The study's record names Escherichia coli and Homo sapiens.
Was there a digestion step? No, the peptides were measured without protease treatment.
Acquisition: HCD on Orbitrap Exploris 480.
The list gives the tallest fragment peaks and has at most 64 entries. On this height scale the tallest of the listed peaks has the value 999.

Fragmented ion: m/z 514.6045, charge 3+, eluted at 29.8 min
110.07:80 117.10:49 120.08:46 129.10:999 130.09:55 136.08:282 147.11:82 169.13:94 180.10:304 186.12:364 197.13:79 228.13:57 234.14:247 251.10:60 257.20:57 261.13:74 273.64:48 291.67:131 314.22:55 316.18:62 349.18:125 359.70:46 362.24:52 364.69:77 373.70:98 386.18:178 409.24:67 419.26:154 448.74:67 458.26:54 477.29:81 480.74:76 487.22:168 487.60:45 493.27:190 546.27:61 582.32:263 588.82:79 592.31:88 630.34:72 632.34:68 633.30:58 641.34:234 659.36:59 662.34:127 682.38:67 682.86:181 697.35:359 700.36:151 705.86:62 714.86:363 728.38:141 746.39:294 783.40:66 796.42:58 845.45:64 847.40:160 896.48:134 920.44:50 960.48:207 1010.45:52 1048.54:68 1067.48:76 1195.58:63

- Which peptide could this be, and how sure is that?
  LM[Oxidation]ERLSVDYGKKS [high]

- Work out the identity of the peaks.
  - 136.08: imm Y
- 186.12: internal GK
- 197.13: b2-CH4SO
- 234.14: y2
- 257.20: internal KK
- 261.13: b2
- 273.64: b4^2+
- 291.67: y5^2+
- 314.22: internal GKK
- 349.18: y6^2+
- 362.24: y3
- 364.69: b6-H2O^2+
- 373.70: b6^2+
- 419.26: y4
- 480.74: b8^2+
- 493.27: precursor-CH4SO^3+
- 546.27: b4
- 582.32: y5
- 632.34: y11-H2O^2+
- 641.34: y11^2+
- 659.36: b5
- 682.86: y12-CH4SO^2+
- 697.35: y6
- 705.86: y12-H2O^2+
- 714.86: y12^2+
- 728.38: b6-H2O
- 746.39: b6
- 796.42: y7
- 845.45: b7
- 896.48: b8-CH4SO
- 960.48: b8

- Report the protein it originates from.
  Tubulin alpha-1A chain (TUBA1A, Q71U36, Homo sapiens), residues 153 to 165 (not unique: other genes encoding it, 4).

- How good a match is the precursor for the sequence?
  -0.2 ppm, based on a calculated m/z of 514.6046.

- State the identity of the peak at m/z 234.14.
  What appears at m/z 234.14 is y2, namely the last 2 residues (KS), charge 1+.